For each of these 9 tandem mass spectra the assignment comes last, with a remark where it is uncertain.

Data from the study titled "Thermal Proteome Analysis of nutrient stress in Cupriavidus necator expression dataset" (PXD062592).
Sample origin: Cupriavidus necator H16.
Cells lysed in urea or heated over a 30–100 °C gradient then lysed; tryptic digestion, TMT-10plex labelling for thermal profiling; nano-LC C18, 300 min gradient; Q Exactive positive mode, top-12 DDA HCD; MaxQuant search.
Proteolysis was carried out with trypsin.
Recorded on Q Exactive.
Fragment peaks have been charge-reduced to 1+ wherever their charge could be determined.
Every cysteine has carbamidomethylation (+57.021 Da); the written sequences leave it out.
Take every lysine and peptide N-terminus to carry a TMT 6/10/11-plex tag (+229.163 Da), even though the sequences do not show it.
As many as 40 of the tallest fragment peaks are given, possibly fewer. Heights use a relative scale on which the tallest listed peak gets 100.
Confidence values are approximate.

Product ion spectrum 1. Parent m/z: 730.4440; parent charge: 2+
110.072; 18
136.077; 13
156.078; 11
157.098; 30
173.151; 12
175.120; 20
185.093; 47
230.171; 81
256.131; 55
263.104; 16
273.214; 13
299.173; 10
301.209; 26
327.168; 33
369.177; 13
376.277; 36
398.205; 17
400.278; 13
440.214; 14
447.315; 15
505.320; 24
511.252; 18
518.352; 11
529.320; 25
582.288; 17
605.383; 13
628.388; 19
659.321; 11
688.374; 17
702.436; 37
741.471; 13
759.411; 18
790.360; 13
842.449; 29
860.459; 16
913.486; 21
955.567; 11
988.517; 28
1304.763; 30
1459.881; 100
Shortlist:
- AVQ(+0.98)VIVDEK | almost certain
PTMs: deamidation on Q3 | Formula: C60[13C]8H116N12[15N]2O20 | Cleavages seen: 7 of 8 | Residues whose order the peaks leave open: V6-D7
Labelled peaks:
tag ion 230.171
a1 273.214
b1 301.209
y1 376.277
b2 400.278
y2 505.320
b3 529.320
b4 628.388
b5 741.471
b7 955.567
parent 1459.881

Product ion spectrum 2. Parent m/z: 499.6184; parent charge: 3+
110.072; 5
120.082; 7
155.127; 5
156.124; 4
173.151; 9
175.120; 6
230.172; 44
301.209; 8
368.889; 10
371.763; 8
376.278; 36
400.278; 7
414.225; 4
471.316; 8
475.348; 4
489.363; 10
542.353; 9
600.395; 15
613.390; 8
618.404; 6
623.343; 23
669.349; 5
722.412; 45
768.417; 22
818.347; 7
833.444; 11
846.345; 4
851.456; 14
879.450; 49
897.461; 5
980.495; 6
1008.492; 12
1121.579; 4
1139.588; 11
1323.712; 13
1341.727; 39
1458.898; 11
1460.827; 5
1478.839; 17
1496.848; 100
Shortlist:
- AVAAAVEELK and a calcium ion in place of two protons (+37.947 Da), position not fixed by the fragments | highly likely
Labelled peaks:
tag ion 230.172
b1 301.209
y1 376.278
b2 400.278
b3 471.316
y2 489.363
b4 542.353
y3-H2O 600.395
b5 613.390
y3 618.404
a7 851.456
b7 879.450
a8 980.495
b8 1008.492
b9 1121.579
parent 1496.848

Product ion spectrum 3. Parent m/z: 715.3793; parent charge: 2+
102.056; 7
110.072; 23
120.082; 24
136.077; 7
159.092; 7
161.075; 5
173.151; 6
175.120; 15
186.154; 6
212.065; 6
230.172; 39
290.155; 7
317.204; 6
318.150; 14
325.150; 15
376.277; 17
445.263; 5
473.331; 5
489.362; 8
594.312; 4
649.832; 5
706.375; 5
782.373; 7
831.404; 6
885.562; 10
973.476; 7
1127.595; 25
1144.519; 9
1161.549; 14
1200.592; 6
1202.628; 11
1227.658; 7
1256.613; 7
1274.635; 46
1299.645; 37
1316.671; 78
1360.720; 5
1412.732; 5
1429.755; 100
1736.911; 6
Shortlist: not identified

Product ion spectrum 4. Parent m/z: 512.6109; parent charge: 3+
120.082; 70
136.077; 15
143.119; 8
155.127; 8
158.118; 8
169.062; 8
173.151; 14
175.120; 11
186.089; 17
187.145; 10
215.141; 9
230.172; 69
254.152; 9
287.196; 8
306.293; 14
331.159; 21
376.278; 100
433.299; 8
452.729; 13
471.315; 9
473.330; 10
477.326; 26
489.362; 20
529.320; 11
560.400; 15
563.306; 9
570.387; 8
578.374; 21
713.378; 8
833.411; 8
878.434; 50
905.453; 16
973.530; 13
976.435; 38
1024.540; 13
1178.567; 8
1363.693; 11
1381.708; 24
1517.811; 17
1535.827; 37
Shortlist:
- GFEFIDAIK with a calcium ion in place of two protons (+37.947 Da) (unlocalised) | highly likely
Labelled peaks:
immonium F 120.082
tag ion 230.172
b1 287.196
y1 376.278
y2 489.362
y3 560.400
b3 563.306
y4 713.378
y6 973.530
b6 976.435
parent 1535.827

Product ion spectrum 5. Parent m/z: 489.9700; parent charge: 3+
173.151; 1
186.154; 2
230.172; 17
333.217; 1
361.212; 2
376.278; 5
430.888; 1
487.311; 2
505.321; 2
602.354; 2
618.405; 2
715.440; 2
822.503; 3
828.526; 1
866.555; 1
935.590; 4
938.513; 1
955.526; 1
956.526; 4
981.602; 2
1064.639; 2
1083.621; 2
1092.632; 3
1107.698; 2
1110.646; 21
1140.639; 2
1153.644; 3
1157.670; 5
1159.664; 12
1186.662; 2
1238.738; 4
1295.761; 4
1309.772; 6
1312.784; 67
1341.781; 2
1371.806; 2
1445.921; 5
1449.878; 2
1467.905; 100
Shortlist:
- MQIILLEK, carrying a sodium ion in place of a proton (+21.982 Da) at an undetermined site | about even
Labelled peaks:
tag ion 230.172
a1 333.217
b1 361.212
y1 376.278
b3 602.354
b4 715.440
b5 828.526
y5 866.555
a7 1064.639
b7 1092.632
y7 1107.698
parent 1467.905

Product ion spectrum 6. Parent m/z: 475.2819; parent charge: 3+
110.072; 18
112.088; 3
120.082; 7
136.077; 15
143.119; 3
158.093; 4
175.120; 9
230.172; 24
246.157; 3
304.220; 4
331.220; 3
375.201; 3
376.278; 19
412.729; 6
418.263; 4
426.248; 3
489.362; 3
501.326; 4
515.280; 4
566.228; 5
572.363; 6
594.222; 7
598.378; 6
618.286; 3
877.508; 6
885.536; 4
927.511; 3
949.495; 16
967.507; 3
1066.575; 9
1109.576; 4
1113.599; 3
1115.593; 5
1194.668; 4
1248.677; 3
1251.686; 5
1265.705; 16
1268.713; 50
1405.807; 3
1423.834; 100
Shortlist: none found

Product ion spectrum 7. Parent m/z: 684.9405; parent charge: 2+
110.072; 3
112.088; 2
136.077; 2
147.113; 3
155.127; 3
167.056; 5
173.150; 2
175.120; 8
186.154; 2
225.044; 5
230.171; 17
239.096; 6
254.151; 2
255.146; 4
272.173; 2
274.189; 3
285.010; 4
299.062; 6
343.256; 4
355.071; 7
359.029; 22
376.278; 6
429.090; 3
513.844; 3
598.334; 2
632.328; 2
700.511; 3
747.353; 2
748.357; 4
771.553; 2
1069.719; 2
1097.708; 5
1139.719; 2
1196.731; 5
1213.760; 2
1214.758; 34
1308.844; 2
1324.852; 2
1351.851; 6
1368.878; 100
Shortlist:
- LKAPGTAPR | highly likely
PTMs: only the fixed ones | Formula: C56[13C]8H111N15[15N]2O15 | Cleavages seen: 6 of 8 | Cleavage: one end was not made by the enzyme | Residues whose order the peaks leave open: P4-T6
Labelled peaks:
immonium R-NH3 112.088
y1 175.120
tag ion 230.171
y2-NH3 255.146
y2 272.173
b1 343.256
b6(2+) 513.844
y6 598.334
b2 700.511
b3 771.553
a7 1069.719
b7 1097.708
parent 1368.878

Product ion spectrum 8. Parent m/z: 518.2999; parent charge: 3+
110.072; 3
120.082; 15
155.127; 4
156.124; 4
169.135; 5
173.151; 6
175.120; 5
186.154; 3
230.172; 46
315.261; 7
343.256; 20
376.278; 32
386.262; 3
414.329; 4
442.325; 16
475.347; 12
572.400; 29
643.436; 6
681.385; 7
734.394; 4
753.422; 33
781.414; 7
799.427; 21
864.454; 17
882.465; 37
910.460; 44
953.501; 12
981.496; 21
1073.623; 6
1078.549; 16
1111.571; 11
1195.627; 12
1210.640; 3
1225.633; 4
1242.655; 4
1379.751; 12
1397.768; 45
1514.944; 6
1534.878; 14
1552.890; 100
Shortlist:
- LVPGFEAPVK with a calcium ion in place of two protons (+37.947 Da) (unlocalised) | highly likely
Labelled peaks:
immonium F 120.082
tag ion 230.172
a1 315.261
b1 343.256
y1 376.278
a2 414.329
b2 442.325
y2 475.347
y3 572.400
y4 643.436
a6 882.465
b6 910.460
a7 953.501
b7 981.496
b8 1078.549
y8 1111.571
y9 1210.640
parent 1552.890

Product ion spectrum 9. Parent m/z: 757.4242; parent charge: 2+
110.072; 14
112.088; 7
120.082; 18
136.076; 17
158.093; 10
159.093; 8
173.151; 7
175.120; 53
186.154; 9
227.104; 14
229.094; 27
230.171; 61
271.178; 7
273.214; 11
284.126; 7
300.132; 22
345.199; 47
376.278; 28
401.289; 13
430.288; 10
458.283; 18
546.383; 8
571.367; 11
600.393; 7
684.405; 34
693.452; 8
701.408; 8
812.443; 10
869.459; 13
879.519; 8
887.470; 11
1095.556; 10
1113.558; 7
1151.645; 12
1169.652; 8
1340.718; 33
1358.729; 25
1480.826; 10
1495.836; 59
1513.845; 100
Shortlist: not identified